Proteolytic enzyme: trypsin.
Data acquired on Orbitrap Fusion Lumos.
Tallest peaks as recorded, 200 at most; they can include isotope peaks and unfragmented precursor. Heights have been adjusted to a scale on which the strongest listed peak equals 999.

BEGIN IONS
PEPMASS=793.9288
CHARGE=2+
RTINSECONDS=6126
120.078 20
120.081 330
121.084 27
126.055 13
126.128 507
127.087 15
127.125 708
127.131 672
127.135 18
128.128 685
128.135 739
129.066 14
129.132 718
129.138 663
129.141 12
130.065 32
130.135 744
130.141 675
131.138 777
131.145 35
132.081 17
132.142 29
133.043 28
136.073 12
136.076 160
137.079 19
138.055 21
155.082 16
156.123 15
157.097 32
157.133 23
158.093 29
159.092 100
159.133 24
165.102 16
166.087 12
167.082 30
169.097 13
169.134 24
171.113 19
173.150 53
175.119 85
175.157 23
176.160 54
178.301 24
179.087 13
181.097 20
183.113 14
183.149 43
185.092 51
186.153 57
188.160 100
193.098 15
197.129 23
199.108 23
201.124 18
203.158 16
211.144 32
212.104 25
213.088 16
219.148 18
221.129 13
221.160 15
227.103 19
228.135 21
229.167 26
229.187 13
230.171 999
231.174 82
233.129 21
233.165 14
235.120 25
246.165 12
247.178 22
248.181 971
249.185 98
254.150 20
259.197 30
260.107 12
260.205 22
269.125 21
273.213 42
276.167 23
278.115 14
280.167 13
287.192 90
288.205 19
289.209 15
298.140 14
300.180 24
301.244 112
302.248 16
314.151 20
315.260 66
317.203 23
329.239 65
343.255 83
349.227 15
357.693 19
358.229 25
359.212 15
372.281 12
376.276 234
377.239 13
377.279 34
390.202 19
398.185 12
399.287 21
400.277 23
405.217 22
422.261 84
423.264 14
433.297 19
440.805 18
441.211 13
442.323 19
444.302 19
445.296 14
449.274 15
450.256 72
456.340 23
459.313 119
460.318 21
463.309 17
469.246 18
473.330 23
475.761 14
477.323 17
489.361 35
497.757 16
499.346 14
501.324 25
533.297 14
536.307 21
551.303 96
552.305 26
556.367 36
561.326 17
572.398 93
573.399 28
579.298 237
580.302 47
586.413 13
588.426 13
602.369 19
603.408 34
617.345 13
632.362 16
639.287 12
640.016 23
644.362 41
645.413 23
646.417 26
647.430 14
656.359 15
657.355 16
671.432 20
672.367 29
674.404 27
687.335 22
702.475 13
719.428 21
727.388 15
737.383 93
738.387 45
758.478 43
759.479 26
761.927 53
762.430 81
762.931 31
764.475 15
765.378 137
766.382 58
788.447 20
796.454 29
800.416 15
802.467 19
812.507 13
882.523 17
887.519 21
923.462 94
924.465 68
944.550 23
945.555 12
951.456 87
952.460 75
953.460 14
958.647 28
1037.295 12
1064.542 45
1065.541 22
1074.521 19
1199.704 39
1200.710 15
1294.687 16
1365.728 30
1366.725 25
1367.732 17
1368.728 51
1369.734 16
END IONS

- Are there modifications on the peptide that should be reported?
  Yes. On the peptide: a TMT 6/10/11-plex tag on the N-terminus, oxidation on M7 and a TMT 6/10/11-plex tag on K8.

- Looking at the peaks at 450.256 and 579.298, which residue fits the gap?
  A gap of 129.042 fits glutamate (E), residue mass 129.043.

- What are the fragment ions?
  376.28 [y1], 287.19 [b1], 450.26 [b2], 579.30 [b3], 765.38 [b4], 951.46 [b5], 1064.54 [b6], 459.31 [y2-64], 572.40 [y3-64], 758.48 [y4-64], 259.20 [a1], 422.26 [a2], 551.30 [a3], 737.38 [a4], 923.46 [a5], 761.93 [precursor-64(2+)], 136.08 [Imm-Y], 159.09 [Imm-W], 230.17 [whole tag], 126.13 [reporter ion], 127.13 [reporter ion], 127.13 [reporter ion], 127.14 [reporter ion], 128.13 [reporter ion], 128.14 [reporter ion], 129.13 [reporter ion], 129.14 [reporter ion], 129.14 [reporter ion], 130.14 [reporter ion], 130.14 [reporter ion], 131.14 [reporter ion], 131.15 [reporter ion], 132.14 [reporter ion+i], 137.08 [Imm-Y+i], 231.17 [whole tag+i], 377.28 [y1+i], 423.26 [a2+i], 460.32 [y2-64+i], 552.31 [a3+i], 573.40 [y3-64+i], 580.30 [b3+i], 738.39 [a4+i], 759.48 [y4-64+i], 762.43 [precursor-64(2+)+i], 762.93 [precursor-64(2+)+2i], 766.38 [b4+i], 924.47 [a5+i], 952.46 [b5+i], 953.46 [b5+2i], 1065.54 [b6+i]

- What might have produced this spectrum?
  [+229.1629]-GYEWWLM[+15.9949]K[+229.1629]
Reliability: high, 99%